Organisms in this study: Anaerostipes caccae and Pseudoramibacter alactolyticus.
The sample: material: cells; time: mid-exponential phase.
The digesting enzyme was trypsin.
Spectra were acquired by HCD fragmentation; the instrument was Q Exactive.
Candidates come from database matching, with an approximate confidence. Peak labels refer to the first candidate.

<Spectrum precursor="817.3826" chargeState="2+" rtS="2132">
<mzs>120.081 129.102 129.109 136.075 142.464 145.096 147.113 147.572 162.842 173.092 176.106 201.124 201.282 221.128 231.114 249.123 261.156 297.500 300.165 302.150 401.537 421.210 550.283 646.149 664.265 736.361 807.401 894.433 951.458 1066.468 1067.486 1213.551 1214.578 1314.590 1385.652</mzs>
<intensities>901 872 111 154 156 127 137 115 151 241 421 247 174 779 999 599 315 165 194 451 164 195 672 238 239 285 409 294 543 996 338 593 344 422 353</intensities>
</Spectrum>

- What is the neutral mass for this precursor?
  M = (m/z − 1.00728) × 2 = 1632.751 Da.

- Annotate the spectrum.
  261.156	y2
550.283	y5
736.361	y6
807.401	y7
894.433	y8
951.458	y9
1066.468	y10
1213.551	y11
1314.590	y12
1385.652	y13
249.123	b2
421.210	b4
231.114	b2-H2O
302.150	b3-H2O
221.128	a2
145.096	TA-CO internal
173.092	TA internal
120.081	immonium F

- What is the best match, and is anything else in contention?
  - FTATFDGSAWSTTKN (prob. 99%)

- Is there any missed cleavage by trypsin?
  No cut occurred after K14, so the count is 1.